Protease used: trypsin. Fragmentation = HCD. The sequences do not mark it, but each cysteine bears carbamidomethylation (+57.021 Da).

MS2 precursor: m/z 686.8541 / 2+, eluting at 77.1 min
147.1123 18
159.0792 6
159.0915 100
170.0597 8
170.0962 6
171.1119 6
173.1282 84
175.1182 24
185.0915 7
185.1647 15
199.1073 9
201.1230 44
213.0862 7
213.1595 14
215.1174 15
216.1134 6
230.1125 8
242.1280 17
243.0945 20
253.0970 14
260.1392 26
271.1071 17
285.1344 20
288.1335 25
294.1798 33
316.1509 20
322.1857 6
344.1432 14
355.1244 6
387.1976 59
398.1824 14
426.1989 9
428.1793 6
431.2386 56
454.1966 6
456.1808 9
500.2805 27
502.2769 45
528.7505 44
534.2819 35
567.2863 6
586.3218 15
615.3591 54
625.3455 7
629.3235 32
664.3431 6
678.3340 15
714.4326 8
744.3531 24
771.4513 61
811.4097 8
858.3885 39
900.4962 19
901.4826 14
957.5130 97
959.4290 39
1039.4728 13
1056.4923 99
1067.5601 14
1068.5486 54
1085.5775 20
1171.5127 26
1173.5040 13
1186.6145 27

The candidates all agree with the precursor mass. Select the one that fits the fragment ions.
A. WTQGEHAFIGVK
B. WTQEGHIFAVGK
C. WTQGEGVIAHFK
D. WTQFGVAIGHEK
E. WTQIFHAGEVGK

C (WTQGEGVIAHFK).

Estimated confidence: firm
Annotated peaks:
  147.1123 y1
  159.0915 Imm-W
  185.1647 int VI-28
  213.1595 int VI
  230.1125 int TQ
  260.1392 a2
  285.1344 int HF
  288.1335 b2
  294.1798 y2
  322.1857 int IAH
  398.1824 b3-18
  431.2386 y3
  456.1808 b4-17
  502.2769 y4
  534.2819 y10-18(2+)
  615.3591 y5
  678.3340 p-17(2+)
  714.4326 y6
  771.4513 y7
  900.4962 y8
  957.5130 y9
  1067.5601 y10-18
  1068.5486 y10-17
  1085.5775 y10
  1186.6145 y11